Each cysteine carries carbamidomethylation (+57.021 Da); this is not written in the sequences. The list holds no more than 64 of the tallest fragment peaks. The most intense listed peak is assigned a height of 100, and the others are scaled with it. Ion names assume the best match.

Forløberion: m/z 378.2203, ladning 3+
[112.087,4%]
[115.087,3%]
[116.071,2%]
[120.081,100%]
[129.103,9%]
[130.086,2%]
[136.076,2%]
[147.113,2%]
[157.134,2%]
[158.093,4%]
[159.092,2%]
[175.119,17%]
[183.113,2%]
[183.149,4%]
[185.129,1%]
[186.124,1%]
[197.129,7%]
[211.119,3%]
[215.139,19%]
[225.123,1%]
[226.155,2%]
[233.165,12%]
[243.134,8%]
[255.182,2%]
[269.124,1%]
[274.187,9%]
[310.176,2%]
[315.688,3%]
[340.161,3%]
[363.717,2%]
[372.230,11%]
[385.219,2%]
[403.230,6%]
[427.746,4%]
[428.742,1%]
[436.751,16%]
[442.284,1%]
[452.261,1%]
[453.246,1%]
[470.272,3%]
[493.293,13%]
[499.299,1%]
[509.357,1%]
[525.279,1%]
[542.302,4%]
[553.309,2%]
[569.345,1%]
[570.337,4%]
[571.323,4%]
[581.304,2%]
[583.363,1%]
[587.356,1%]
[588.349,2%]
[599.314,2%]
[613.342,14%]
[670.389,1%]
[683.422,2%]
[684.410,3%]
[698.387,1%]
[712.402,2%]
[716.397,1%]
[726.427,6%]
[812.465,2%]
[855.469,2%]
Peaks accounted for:
| m/z | ion |
|---|---|
| 175.119 | y1 |
| 274.187 | y2 |
| 403.230 | y3 |
| 315.688 | y5²⁺ |
| 372.230 | y6²⁺ |
| 436.751 | y7²⁺ |
| 493.293 | y8²⁺ |
| 158.093 | y1-NH3 |
| 385.219 | y3-H2O |
| 542.302 | y4-NH3 |
| 613.342 | y5-NH3 |
| 726.427 | y6-NH3 |
| 363.717 | y6-NH3²⁺ |
| 855.469 | y7-NH3 |
| 427.746 | y7-H2O²⁺ |
| 233.165 | a2 |
| 157.134 | int(LA-CO) |
| 185.129 | int(LA) |
| 215.139 | int(LE-CO) |
| 225.123 | int(LE-H2O) |
| 243.134 | int(LE) |
| 470.272 | int(ELAR) |
| 112.087 | R-NH3 immonium |
| 120.081 | F immonium |
Match: FLELAREVR
Match probability: 99%
Elemental formula: C51H85N15O14; Explained intensity: 75%; Backbone bonds with an ion: 7 of 8; Stretches of unproven order: A5-R6

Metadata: The sample: run type: standard. Acquired with HCD fragmentation. These are synthetic peptides, not a digest.